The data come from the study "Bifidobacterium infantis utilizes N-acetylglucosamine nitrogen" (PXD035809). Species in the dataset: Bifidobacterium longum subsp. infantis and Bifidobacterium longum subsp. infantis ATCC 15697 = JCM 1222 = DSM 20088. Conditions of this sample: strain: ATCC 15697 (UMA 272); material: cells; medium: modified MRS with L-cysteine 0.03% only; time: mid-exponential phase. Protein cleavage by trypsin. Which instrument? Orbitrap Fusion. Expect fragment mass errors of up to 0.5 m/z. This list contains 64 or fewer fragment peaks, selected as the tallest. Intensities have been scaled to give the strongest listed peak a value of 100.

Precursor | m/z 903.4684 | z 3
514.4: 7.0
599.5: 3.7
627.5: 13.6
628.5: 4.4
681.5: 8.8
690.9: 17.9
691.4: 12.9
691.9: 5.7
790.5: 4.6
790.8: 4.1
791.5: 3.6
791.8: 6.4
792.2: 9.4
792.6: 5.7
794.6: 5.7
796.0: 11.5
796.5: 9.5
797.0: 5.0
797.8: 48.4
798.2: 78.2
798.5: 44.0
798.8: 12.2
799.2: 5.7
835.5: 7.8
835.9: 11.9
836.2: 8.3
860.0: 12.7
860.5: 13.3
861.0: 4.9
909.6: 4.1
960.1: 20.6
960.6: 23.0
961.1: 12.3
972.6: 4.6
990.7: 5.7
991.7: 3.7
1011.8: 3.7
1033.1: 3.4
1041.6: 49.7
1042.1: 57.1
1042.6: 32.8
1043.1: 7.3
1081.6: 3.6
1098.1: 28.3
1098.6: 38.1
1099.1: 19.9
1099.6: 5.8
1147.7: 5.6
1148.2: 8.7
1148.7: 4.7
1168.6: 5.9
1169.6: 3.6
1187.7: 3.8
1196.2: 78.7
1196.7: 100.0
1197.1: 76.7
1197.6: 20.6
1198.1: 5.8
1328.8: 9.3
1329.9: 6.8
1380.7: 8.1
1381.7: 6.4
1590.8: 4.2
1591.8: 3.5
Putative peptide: FGLPVIYTVKPLPDSGDDLANYEGK
Confidence: almost certain
Elemental formula: C125H190N28O39
Error: +3.3 ppm
Explained intensity: 39%
Backbone bonds with an ion: 12 of 24
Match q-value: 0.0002
Neutral mass: 2707.383 Da
Order not shown by the fragments: F1-L3, T8-V9, P11-L12, P13-D14, G16-D18, A20-K25
Fragment matches: 1196.2 = y22²⁺, 798.2 = y22³⁺, 1041.6 = y19²⁺, 1098.1 = y20²⁺ or b21-H2O²⁺, 960.1 = y18²⁺, 690.9 = y13²⁺, 627.5 = b6, 860.0 = y16²⁺, 796.0 = y15²⁺, 1328.8 = b12, 681.5 = y6, 1380.7 = y13, 514.4 = b5, 1329.9 = b12 iso1, 1381.7 = y13 iso1, 1168.6 = y11, 990.7 = b9, 794.6 = y7, 1147.7 = y21²⁺, 972.6 = b9-H2O, 790.5 = b7, 628.5 = b6 iso1, 1590.8 = y15, 991.7 = b9 iso1, 1169.6 = y11 iso1, 1081.6 = y10, 1591.8 = y15 iso1